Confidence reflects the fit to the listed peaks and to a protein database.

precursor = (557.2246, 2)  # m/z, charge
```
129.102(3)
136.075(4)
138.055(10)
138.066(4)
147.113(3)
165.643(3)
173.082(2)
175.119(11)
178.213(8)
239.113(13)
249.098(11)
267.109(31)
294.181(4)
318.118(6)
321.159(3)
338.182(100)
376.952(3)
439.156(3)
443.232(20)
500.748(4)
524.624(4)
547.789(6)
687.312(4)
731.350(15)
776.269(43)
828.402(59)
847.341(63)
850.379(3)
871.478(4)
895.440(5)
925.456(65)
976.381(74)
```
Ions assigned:
* 175.119 = y1+ +R
* 338.182 = y2+ +Y
* 687.312 = y5+ +SFD
* 847.341 = y6+ +C[+57.0215]
* 976.381 = y7+ +E
* 267.109 = b2+ +HE
* 776.269 = b6+
* 321.159 = y2-NH3+
* 249.098 = b2-H2O+
* 239.113 = a2+
* 136.075 = Y immonium
Best candidate: HEC[+57.0215]SFDYR (very strong, 99%)
Modified residues: carbamidomethylation on C3 | Chemical formula: C47H64N14O16S | Calculated mass: 1112.4345 Da | Precursor mass error: +0.1 ppm | Matched intensity: 61% | Cleavages seen: 5 of 7 | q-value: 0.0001 | Measured neutral mass: 1112.435 Da | Order taken from the database: S4-D6

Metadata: Species listed for the study: Spodoptera frugiperda and Trichoplusia ni. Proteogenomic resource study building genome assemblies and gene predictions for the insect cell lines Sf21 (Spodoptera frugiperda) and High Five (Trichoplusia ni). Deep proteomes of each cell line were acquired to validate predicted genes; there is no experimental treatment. Experimental condition: strain: High Five; material: cells; extract: tryptic peptides, high pH reversed-phase prefractionated; method: MaxQuant Andromeda peak list, HCD FTMS. The protein sample was treated with trypsin for digestion. Fragments with a clear isotope pattern were recalculated as singly charged ions.